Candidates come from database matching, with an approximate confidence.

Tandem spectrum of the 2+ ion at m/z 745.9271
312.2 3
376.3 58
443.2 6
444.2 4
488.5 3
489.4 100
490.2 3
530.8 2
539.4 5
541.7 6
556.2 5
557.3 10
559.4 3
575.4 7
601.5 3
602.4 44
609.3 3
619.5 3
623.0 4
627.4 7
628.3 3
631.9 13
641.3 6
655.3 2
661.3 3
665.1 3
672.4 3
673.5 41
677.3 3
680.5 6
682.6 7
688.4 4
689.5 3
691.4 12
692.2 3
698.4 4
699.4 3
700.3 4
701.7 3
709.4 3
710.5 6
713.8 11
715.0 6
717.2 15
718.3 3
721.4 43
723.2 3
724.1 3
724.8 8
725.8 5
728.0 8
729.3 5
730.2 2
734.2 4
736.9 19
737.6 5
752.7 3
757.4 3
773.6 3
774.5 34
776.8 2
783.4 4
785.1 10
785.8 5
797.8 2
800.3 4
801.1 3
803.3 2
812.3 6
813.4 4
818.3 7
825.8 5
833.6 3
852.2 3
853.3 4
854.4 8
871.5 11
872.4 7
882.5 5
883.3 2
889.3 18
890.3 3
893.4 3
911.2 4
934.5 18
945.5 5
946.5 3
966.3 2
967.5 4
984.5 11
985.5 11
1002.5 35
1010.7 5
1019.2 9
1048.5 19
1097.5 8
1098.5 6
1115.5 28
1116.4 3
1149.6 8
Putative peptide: LDLTNC[Carbamidomethyl]TAILK[TMT6plex] (confidence 99%)
Chemical formula: C62[13C]4H116N15[15N]O20S; Monoisotopic mass: 1489.8377 Da; Precursor mass error: +1.3 ppm; Intensity explained: 60%; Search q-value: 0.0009; Precursor neutral mass: 1489.840 Da
Peak identities: 489.4 = y2, 376.3 = y1, 602.4 = y3, 673.5 = y4, 1002.5 = b9, 774.5 = y5, 1115.5 = b10, 736.9 = parent-18^2, 1048.5 = y7, 934.5 = y6, 889.3 = b8, 717.2 = b6, 631.9 = y9^2, 985.5 = b9-17, 984.5 = b9-18, 871.5 = b8-18, 557.3 = b5, 1097.5 = b10-18, 1149.6 = y8, 818.3 = b7, 443.2 = b4, 800.3 = b7-18, 700.3 = b6-17, 718.3 = b6 isotope, 490.2 = y2 isotope, 1116.4 = b10 isotope, 890.3 = b8 isotope, 801.1 = b7-18 isotope

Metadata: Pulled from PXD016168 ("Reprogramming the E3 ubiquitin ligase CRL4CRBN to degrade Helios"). The sample under study is from Homo sapiens. The sample: run type: fraction series; strain: Jurkat; material: cells; health: T-cell acute lymphoblastic leukemia cell line; time: 4 hours; tmt channels: vehicle (DMSO) x3, ALV1 1 µM, ALV2 1 µM; fraction: 1. Proteolysis was carried out with trypsin. Spectra were acquired by CID fragmentation; the instrument was Orbitrap Fusion Lumos. Low-resolution MS/MS; allow 0.5 m/z on fragment masses.